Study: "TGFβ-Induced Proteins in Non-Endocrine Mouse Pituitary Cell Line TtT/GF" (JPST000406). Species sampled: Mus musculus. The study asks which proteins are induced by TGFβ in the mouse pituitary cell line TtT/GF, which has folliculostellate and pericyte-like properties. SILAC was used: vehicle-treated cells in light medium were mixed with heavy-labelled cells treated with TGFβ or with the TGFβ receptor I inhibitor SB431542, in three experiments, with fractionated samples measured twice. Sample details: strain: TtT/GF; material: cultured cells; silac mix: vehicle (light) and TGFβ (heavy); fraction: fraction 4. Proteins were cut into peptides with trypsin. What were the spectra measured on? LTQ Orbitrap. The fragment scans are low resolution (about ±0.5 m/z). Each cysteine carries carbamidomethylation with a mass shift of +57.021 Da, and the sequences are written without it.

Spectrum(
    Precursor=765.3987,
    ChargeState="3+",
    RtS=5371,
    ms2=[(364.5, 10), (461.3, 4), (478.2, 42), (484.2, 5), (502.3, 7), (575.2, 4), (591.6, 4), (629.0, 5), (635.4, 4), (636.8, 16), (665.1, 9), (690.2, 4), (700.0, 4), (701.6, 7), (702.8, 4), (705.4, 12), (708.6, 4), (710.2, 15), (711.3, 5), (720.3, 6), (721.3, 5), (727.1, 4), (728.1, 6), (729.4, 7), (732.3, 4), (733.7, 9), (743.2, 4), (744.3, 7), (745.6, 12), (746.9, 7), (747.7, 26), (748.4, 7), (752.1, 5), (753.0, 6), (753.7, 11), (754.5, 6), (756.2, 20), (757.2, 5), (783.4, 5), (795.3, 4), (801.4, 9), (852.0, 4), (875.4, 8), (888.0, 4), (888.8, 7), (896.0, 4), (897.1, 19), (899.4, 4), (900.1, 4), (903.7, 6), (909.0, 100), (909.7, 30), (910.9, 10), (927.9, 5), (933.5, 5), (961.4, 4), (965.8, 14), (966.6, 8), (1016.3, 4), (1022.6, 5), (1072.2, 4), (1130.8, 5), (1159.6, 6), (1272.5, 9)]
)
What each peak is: [(364.5, "y3 +PNK(+6.02)"), (478.2, "y4 +N"), (591.6, "y5 +L"), (705.4, "y6 +N"), (875.4, "y8 +IG"), (1022.6, "y9 +F"), (747.7, "y13^2"), (897.1, "y16^2 +PTT"), (502.3, "b5"), (801.4, "b8 +PTT"), (1159.6, "b11 +PFN"), (1272.5, "b12 +L"), (636.8, "b12^2"), (710.2, "b13^2 +F"), (909.0, "b17^2"), (965.8, "b18^2 +N"), (461.3, "y4-17"), (745.6, "y7-17"), (484.2, "b5-18"), (783.4, "b8-18")]
Suggested sequence: VEGSEPTTPFNLFIGNLNPNK(+6.02)
Confidence in the match: very strong, 99%
Modifications: a heavy SILAC label on K21; Formula: C97[13C]6H158N26O33; Mass error: +2.5 ppm; Intensity explained: 54%; Bonds covered: 9 of 20; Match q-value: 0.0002; Source protein: Nucleolin (Ncl, P09405); Species: Mus musculus; Order not fixed by the main ion series: V1-E5, P6-T8, P9-N11, I14-G15, P19-K21